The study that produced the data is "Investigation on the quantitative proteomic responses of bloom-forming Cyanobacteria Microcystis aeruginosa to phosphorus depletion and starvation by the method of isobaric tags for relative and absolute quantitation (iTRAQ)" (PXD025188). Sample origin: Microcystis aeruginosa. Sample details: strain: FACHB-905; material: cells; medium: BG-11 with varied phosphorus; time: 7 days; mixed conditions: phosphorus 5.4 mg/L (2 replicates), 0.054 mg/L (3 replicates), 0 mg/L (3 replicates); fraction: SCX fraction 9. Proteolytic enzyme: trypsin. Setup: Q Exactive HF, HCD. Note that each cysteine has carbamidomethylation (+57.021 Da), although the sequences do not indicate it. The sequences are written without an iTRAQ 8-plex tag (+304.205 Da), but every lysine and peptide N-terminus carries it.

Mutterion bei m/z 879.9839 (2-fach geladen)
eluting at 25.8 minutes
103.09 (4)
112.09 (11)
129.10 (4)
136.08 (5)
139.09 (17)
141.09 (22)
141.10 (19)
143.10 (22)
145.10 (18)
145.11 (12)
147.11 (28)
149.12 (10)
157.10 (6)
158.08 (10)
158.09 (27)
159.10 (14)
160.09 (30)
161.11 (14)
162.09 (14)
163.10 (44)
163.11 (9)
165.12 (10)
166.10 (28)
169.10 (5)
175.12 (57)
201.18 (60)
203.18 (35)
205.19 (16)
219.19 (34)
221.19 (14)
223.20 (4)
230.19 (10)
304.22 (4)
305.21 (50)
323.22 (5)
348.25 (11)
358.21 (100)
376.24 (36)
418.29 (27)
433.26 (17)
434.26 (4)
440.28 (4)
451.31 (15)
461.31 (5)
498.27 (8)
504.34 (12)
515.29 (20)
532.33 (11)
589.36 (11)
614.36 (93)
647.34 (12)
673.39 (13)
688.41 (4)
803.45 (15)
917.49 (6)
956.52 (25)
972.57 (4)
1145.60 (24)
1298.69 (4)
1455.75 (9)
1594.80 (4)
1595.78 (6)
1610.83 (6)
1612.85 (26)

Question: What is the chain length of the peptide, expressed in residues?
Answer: Peptide length = 15 residues.

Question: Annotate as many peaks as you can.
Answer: y6 = 614.36; y1 = 175.12; b1 = 376.24; y1-NH3 = 158.09; y9 = 956.52; b9 = 1145.60; y5 = 515.29; b2 = 433.26; b6 = 803.45; a3 = 504.34; b4 = 589.36; Imm-R-NH3 = 112.09; b3 = 532.33; a1 = 348.25; y5-NH3 = 498.27; b7 = 917.49

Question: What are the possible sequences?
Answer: AGVGVDNIDVPAATR - 99%